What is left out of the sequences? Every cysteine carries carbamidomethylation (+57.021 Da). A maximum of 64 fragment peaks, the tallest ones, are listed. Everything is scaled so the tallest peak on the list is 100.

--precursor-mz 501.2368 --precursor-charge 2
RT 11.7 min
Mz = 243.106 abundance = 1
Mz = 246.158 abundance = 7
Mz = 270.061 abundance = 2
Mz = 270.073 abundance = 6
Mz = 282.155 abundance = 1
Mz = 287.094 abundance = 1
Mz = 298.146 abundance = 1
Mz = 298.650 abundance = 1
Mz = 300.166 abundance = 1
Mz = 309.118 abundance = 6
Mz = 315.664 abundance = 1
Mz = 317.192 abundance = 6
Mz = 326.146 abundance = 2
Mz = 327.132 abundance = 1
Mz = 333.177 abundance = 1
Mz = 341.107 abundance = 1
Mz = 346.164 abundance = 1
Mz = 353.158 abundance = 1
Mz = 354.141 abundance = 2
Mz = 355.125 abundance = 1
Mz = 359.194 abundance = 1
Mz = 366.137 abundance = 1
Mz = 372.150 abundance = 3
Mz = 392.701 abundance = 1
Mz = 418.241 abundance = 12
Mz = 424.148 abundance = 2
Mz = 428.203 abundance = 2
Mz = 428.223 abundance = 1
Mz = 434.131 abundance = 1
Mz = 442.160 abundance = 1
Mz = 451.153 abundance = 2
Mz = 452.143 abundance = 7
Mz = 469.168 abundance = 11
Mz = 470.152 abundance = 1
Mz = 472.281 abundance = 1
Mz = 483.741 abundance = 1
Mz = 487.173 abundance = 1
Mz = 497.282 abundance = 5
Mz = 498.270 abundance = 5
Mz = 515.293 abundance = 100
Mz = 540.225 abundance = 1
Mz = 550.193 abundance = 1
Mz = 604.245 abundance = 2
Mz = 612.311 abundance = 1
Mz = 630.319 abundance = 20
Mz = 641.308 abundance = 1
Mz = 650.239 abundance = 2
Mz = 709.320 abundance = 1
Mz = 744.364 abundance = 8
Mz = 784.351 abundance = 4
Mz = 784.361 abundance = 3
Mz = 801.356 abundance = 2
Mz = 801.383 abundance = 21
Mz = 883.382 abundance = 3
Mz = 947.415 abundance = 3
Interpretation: EAGNDPTAAR - confident
Modifications: none
Matched intensity: 77%
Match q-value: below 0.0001
Source protein: Methylmalonyl-CoA mutase (CCNA_02459, A0A0H3C9U4)
Protein positions: 556-565
Neutral mass: 1000.459 Da
Order not shown by the fragments: E1-A2, A9-R10
Identified fragments: [(243.106, "int. AGN"), (246.158, "y2+"), (300.166, "y3-NH3+"), (315.664, "y6++"), (317.192, "y3+"), (327.132, "int. NDP"), (354.141, "b4-H2O+"), (355.125, "b4-NH3+"), (372.150, "b4+"), (418.241, "y4+"), (428.203, "y9-NH3++"), (469.168, "b5-H2O+"), (470.152, "b5-NH3+"), (487.173, "b5+"), (497.282, "y5-H2O+"), (498.270, "y5-NH3+"), (515.293, "y5+"), (612.311, "y6-H2O+"), (630.319, "y6+"), (744.364, "y7+"), (784.361, "y8-NH3+"), (801.383, "y8+")]

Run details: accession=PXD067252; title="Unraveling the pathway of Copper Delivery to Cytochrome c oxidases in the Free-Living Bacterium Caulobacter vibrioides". The origin of the sample is Caulobacter vibrioides NA1000. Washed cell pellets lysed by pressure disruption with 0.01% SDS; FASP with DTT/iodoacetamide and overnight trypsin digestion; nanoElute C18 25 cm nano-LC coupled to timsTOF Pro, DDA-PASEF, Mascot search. The sample: strain: NA1000; material: whole cells. Proteolytic enzyme: trypsin. MS used: timsTOF Pro.